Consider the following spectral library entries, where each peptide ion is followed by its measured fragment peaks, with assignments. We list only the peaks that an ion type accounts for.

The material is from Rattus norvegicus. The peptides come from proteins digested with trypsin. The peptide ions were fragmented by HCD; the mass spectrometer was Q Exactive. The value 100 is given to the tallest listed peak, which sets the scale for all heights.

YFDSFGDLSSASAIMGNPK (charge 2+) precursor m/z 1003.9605
[
x=244.166 | abundance=54 | id=y2
x=283.145 | abundance=90 | id=a2
x=311.139 | abundance=50 | id=b2
x=350.135 | abundance=49 | id=int. FDS
x=358.208 | abundance=28 | id=y3
x=415.230 | abundance=28 | id=y4
x=546.273 | abundance=38 | id=y5
x=730.399 | abundance=29 | id=y7
x=817.429 | abundance=30 | id=y8
x=975.487 | abundance=45 | id=y10
x=1062.518 | abundance=100 | id=y11
x=1347.649 | abundance=59 | id=y14
]
Reliability: 99%

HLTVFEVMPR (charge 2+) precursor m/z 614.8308
[
x=158.094 | abundance=5 | id=y1-NH3
x=173.129 | abundance=10 | id=int. TV-CO
x=175.119 | abundance=25 | id=y1
x=183.113 | abundance=5 | id=int. TV-H2O
x=201.123 | abundance=10 | id=int. TV
x=223.156 | abundance=69 | id=a2
x=229.120 | abundance=4 | id=int. EV
x=251.150 | abundance=89 | id=b2
x=255.144 | abundance=13 | id=y2-NH3
x=272.170 | abundance=10 | id=y2
x=352.198 | abundance=5 | id=b3
x=477.231 | abundance=7 | id=int. TVFE
x=502.282 | abundance=8 | id=y4
x=631.318 | abundance=5 | id=y5
x=778.388 | abundance=20 | id=y6
x=877.457 | abundance=16 | id=y7
x=960.499 | abundance=14 | id=y8-H2O
x=978.506 | abundance=100 | id=y8
x=1091.596 | abundance=29 | id=y9
]
Reliability: 99%

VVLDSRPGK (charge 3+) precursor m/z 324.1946
[
x=147.113 | abundance=18 | id=y1
x=171.149 | abundance=59 | id=a2
x=199.144 | abundance=17 | id=b2
x=301.186 | abundance=17 | id=y3
x=457.286 | abundance=9 | id=y4
x=544.318 | abundance=54 | id=y5
x=659.346 | abundance=100 | id=y6
x=772.425 | abundance=15 | id=y7
]
Reliability: 99%